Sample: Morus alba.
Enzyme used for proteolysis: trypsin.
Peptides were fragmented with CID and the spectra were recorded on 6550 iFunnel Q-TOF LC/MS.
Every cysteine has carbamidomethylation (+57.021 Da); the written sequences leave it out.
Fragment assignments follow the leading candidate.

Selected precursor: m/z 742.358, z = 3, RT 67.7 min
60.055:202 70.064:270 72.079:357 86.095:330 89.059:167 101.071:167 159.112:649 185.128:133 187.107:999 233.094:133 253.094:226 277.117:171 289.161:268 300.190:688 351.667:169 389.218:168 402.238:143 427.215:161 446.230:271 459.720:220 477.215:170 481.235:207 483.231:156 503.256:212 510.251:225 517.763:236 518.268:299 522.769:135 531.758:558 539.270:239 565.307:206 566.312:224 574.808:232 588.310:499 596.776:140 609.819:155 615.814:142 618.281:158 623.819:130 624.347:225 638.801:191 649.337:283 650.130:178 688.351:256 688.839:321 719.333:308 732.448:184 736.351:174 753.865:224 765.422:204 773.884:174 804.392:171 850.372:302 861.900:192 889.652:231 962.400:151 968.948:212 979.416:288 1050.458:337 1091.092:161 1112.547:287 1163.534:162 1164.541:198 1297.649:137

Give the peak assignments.
389.218 → y3
446.230 → y4
503.256 → y5
618.281 → y6
719.333 → y7
850.372 → y8
979.416 → y9
1050.458 → y10
1163.534 → y11
253.094 → b2
531.758 → b9++
588.310 → b10++
623.819 → b11++
688.351 → b12++
753.865 → b13++
804.392 → b14++
861.900 → b15++
962.400 → y9-NH3
522.769 → b9-H2O++
736.351 → precursor-H2O+++
70.064 → immonium P
72.079 → immonium V
86.095 → immonium L/I
101.071 → immonium Q
1164.541 → y11 M+1

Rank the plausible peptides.
1. DHEKPVQEVIAEMTDGGVDR (very high, 99%)
Probable second peptide in the scan: SVLASMETVYLNR, 2+, precursor 741.89. Ions: b2 187.107, y2 289.161, b3 300.190, y4 565.307, y6 765.422, y9 1112.547